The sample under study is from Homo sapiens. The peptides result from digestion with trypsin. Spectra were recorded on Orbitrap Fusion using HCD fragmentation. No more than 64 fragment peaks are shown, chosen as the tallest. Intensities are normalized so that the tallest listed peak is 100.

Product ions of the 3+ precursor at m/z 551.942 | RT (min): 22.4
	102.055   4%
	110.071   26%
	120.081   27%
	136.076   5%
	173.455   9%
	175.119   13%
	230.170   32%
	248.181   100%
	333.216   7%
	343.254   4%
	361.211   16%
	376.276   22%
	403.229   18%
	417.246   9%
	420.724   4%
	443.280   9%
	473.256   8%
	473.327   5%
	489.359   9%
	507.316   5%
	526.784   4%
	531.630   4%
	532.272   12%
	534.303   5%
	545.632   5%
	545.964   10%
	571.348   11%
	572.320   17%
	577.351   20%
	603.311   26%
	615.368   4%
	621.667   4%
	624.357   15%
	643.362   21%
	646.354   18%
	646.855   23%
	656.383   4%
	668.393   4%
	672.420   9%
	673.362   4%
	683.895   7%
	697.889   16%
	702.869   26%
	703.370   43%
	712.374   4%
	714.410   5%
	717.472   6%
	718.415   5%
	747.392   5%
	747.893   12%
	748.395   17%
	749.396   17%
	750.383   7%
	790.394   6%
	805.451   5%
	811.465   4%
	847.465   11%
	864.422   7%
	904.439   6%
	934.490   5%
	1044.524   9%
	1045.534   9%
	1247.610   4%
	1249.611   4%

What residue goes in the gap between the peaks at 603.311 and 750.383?
Taking the difference yields 147.072, in agreement with phenylalanine (F), residue mass 147.068.

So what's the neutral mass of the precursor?
Using (m/z − 1.00728) × 3, the mass is 1652.804 Da.

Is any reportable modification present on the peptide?
Yes, list a TMT 6/10/11-plex tag on the N-terminus and oxidation on M5.

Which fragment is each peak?
y1 +R at 175.12, y3 +IE at 417.25, y4 +D at 532.27, y5 +A at 603.31, y6 +F at 750.38, y7 +N at 864.42, b2 +[+229.1629]-NV at 443.28, b3 +E at 572.32, b4 +A at 643.36, b5 +M[+15.9949] at 790.39, b6 +N at 904.44, a4 at 615.37, imm E at 102.06, imm F at 120.08, whole tag at 230.17

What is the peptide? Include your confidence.
[+229.1629]-NVEAM[+15.9949]NFADIER (99%)

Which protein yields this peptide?
Dihydrolipoyllysine-residue succinyltransferase component of 2-oxoglutarate dehydrogenase complex, mitochondrial (DLST, P36957), residues 334 to 345.

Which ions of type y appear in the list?
y1, y3, y4, y5, y6 and y7.

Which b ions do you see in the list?
b2, b3, b4, b5 and b6.

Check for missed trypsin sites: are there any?
None present.